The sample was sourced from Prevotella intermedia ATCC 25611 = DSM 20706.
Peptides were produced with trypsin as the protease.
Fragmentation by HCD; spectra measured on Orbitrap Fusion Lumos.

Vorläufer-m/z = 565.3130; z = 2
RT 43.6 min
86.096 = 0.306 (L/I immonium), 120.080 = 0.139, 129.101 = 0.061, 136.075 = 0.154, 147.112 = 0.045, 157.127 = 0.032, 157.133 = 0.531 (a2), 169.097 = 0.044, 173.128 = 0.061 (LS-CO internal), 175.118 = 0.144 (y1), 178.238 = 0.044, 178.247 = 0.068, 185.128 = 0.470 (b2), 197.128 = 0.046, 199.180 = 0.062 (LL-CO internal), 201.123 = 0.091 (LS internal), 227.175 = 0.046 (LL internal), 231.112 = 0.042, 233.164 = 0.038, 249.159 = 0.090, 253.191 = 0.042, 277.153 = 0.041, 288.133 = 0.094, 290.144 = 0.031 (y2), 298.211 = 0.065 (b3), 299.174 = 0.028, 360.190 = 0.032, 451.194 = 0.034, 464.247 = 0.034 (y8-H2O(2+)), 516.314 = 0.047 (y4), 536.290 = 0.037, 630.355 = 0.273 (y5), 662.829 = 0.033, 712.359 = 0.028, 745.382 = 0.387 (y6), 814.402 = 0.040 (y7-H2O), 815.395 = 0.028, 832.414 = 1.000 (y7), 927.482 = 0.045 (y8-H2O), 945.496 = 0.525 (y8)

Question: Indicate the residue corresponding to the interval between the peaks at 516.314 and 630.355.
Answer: Observed difference: 114.041. Matching residue: asparagine (N). Residue mass: 114.043.

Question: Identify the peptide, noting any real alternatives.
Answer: ALLSDNLLDR
ID confidence: confident
Alternatives: none

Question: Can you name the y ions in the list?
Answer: y1, y2, y4, y5, y6, y7 and y8.

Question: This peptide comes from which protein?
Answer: Por secretion system protein (CTM58_08000, A0A2M8TVR2), residues 187 to 196 (not unique: other genes encoding it, 13).

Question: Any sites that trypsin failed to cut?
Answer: Zero.

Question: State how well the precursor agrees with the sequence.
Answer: Since the calculated m/z is 565.3142, the error works out to -2.2 ppm.